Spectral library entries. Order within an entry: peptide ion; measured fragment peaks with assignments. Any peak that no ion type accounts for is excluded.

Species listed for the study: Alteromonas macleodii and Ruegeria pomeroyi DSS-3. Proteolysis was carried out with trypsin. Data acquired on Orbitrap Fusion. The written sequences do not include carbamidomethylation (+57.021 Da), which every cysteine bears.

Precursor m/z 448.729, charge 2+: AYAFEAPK
169.097 4 internal-AP
173.092 1 internal-EA-28
191.118 14 internal-AF-28
201.086 2 internal-EA
207.112 100 a2
219.112 18 internal-AF
226.154 13 y2-18
227.138 1 y2-17
235.107 28 b2
244.165 74 y2
249.123 1 internal-FE-28
277.117 4 internal-FE
297.190 1 y3-18
306.144 4 b3
315.202 23 y3
348.155 17 internal-AFE
419.193 5 internal-AFEA
426.233 4 y4-18
444.244 8 y4
573.298 2 y5-18
591.312 19 y5
662.349 52 y6
825.413 4 y7
Assignment confidence: very high

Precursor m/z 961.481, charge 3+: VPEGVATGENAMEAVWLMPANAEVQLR
159.092 52 imm(W)
169.097 3 internal-PA
169.133 2 a2
171.112 3 internal-VA
175.119 15 y1
186.087 3 internal-NA
187.071 2 internal-EG
197.128 3 b2
201.087 2 internal-EA
201.123 10 internal-EV-28
227.102 2 internal-PE
228.133 2 internal-VQ
229.118 2 internal-EV
261.090 11 internal-ME
283.139 4 internal-PAN
284.124 3 internal-PEG
288.202 2 y2
300.168 8 internal-WL
332.127 4 internal-AME
355.196 2 a4
383.191 3 b4
416.260 2 y3
482.259 8 b5
499.272 13 y9^2
515.328 3 y4
553.300 3 b6
644.381 3 y5
715.404 3 y6
829.458 4 y7
840.416 4 b9
900.493 3 y8
901.499 3 y8 M+1
954.454 8 b10
980.510 6 y9-17
997.540 100 y9
1025.483 28 b11
1128.581 42 y10
1156.536 4 b12
1241.677 17 y11
1356.616 12 b14
1427.751 13 y12
1437.668 3 b15-18
1455.662 14 b15
Assignment confidence: very high

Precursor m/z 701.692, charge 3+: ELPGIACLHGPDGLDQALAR
155.081 55 internal-PG
171.112 5 internal-GI
175.119 26 y1
185.128 5 internal-IA
195.089 5 internal-HG
215.139 100 a2
225.123 9 b2-18
232.074 6 internal-AC
243.133 18 b2
246.155 7 y2
251.149 5 internal-LH
268.165 26 internal-LPG
270.107 5 internal-GPD
313.187 4 internal-QAL
339.202 12 internal-PGIA
345.158 5 internal-IAC
359.239 9 y3
379.198 4 b4-18
411.180 5 internal-CLH
430.277 11 y4
482.218 8 internal-ACLH
499.233 9 internal-PGIAC
528.281 6 y10^2
541.304 4 y5-17
556.785 7 y11^2
558.335 41 y5
612.317 9 internal-PGIACL
620.983 58 y18^3
625.317 30 y12^2
673.362 21 y6
681.856 6 y13^2
761.872 14 y14^2
786.442 4 y7
788.386 5 y15-18^2
797.392 42 y15^2
843.466 42 y8
853.933 11 y16^2
854.435 19 b8
882.445 52 y17^2
930.972 48 y18^2
958.492 10 y9
1055.547 34 y10
1112.568 74 y11
1249.627 24 y12
1362.705 7 y13
Assignment confidence: very high

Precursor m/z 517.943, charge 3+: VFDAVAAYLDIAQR
157.133 2 internal-IA-28
158.092 5 y1-17
159.076 2 internal-DA-28
171.112 8 internal-AV
175.119 35 y1
185.128 2 internal-IA
187.071 10 internal-DA
200.103 3 internal-AQ
201.123 14 internal-LD-28
207.112 6 internal-AY-28
219.149 20 a2
229.117 11 internal-LD
235.107 6 internal-AY
242.149 11 internal-AVA
244.154 2 y4^2
247.144 4 b2
249.160 9 internal-YL-28
263.102 9 internal-FD
277.154 4 internal-YL
300.155 2 internal-DIA
303.177 12 y2
306.145 6 internal-AAY
313.187 6 internal-IAQ
334.140 16 internal-FDA
357.178 14 internal-DAVA
362.170 13 b3
374.214 50 y3
392.182 5 internal-YLD
405.214 5 a4
428.213 10 internal-DIAQ
433.208 16 b4
470.270 3 y4-17
487.299 55 y4
532.274 5 b5
585.300 5 b6-18
602.324 100 y5
674.354 8 b7
715.410 39 y6
878.475 12 y7
949.513 11 y8
1020.550 11 y9
Assignment confidence: very high